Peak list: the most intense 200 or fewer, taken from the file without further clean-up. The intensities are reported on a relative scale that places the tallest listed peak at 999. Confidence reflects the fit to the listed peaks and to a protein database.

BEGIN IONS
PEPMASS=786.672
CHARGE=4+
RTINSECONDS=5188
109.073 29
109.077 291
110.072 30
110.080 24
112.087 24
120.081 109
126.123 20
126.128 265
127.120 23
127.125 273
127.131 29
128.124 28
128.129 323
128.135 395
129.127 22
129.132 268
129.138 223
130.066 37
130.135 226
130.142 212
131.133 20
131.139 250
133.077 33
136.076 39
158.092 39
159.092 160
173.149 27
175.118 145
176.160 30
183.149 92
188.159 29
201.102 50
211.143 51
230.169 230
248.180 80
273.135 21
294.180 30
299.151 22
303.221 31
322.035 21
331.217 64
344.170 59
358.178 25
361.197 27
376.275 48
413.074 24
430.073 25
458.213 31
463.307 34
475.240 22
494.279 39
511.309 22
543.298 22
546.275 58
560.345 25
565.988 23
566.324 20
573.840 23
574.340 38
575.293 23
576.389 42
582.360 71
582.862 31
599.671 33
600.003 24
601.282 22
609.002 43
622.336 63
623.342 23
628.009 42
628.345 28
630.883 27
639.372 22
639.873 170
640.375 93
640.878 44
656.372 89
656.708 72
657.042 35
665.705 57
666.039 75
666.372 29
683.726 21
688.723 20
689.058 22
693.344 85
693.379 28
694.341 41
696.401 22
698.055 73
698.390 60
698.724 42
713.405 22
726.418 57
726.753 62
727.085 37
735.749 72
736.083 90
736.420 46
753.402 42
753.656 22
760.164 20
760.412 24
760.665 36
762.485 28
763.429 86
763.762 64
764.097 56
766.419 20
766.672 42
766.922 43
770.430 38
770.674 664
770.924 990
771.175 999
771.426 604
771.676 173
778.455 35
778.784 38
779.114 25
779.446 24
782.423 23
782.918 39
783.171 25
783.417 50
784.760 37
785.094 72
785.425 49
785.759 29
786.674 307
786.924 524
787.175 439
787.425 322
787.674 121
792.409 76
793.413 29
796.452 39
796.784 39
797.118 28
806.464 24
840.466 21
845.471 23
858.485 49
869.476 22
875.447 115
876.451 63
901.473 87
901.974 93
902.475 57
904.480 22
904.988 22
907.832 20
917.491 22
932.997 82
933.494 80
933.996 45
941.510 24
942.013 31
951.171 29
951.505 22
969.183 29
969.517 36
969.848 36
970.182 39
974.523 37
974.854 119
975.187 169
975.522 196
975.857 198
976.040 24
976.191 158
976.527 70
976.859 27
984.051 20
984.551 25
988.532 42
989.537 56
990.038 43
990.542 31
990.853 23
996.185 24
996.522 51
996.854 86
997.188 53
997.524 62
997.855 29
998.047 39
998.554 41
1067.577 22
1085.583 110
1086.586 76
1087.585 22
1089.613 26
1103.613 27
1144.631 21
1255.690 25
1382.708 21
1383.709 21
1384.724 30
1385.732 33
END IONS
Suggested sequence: [TMT6plex]-TYQAIK[TMT6plex]DFNREGLPLM[Oxidation]VFANWR
Certainty: 99%
Elemental formula: C139[13C]8H225N35[15N]2O37S
Theoretical neutral mass: 3142.6792 Da
Intensity explained: 69%
Backbone bonds with an ion: 21 of 21
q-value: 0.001
Organism: Mus musculus
Observed mass: 3142.659 Da
Ion assignments: 771.175 [precursor-CH4SO 4+ 2nd isotope]; 770.924 [precursor-CH4SO 4+ isotope]; 770.674 [precursor-CH4SO 4+]; 771.426 [precursor-CH4SO 4+ 3rd isotope]; 786.924 [precursor 4+ isotope]; 787.175 [precursor 4+ 2nd isotope]; 128.135 [tag reporter]; 128.129 [tag reporter]; 787.425 [precursor 4+ 3rd isotope]; 786.674 [precursor 4+]; 127.125 [tag reporter]; 129.132 [tag reporter]; 126.128 [tag reporter]; 131.139 [tag reporter]; 230.169 [cleaved tag]; 130.135 [tag reporter]; 129.138 [tag reporter]; 130.142 [tag reporter]; 639.873 [b7 2+]; 159.092 [immonium W]; 175.118 [y1]; 875.447 [y7-CH4SO]; 1085.583 [y9-CH4SO]; 120.081 [immonium F]; 640.375 [b7 2+ isotope]; 736.083 [b15 3+ isotope]; 693.344 [y5]; 932.997 [b12-NH3 2+]; 933.494 [b12-NH3 2+ isotope]; 792.409 [y6]; 1086.586 [y9-CH4SO isotope]; 666.039 [b13 3+ isotope]; 698.055 [b14 3+]; 785.094 [b16 3+ isotope]; 735.749 [b15 3+]; 582.360 [b6 2+]; 331.217 [b1]; 622.336 [b3]; 876.451 [y7-CH4SO isotope]; 698.390 [b14 3+ isotope]; 344.170 [y2-NH3]; 546.275 [y4]; 665.705 [b13 3+]; 989.537 [b13-NH3 2+]; 785.425 [b16 3+ 2nd isotope]; 736.420 [b15 3+ 2nd isotope]; 933.996 [b12-NH3 2+ 2nd isotope]; 640.878 [b7 2+ 2nd isotope]; 990.038 [b13-NH3 2+ isotope]; 609.002 [b11 3+]; 628.009 [b12 3+]; 988.532 [y8-CH4SO]; 698.724 [b14 3+ 2nd isotope]; 998.554 [b13 2+ isotope]; 158.092 [y1-NH3]; 136.076 [immonium Y]; 998.047 [b13 2+]; 494.279 [b2]; 770.430 [b9 2+]; 784.760 [b16 3+]; 1385.732 [y12-CH4SO isotope]; 990.542 [b13-NH3 2+ 2nd isotope]; 458.213 [y3-NH3]; 303.221 [a1]; 942.013 [b12 2+ isotope]; 582.862 [b6 2+ isotope]; 1384.724 [y12-CH4SO]; 666.372 [b13 3+ 2nd isotope]; 785.759 [b16 3+ 3rd isotope]; 793.413 [y6 isotope]; 127.131 [tag reporter]; 628.345 [b12 3+ isotope]; 128.124 [tag reporter]; 693.379 [b4]; 361.197 [y2]; 358.178 [int. PLM[Oxidation]]; 1255.690 [y11-CH4SO]; 112.087 [immonium R-NH3]; 941.510 [b12 2+]; 806.464 [b5]; 623.342 [b3 isotope]; 575.293 [y9 2+]; 565.988 [b10 3+]; 127.120 [tag reporter]; 782.423 [precursor-NH3 4+]; 1087.585 [y9-CH4SO 2nd isotope]; 904.480 [b11-NH3 2+]; 543.298 [y9-CH4SO 2+]; 904.988 [b11-NH3 2+ isotope]; 475.240 [y3]; 129.127 [tag reporter]; 713.405 [b8 2+]; 126.123 [tag reporter]; 566.324 [b10 3+ isotope]; 131.133 [tag reporter]

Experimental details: Sampled organism(s): Mus musculus. Sample details: material: CD4+ T cell blasts; extract: streptavidin affinity purification; mixed: p110δ-AviTag vs control pull-down, unstimulated vs TCR-stimulated. Proteolytic enzyme: trypsin. Instrument used: Q Exactive Plus. Fragmentation used: HCD.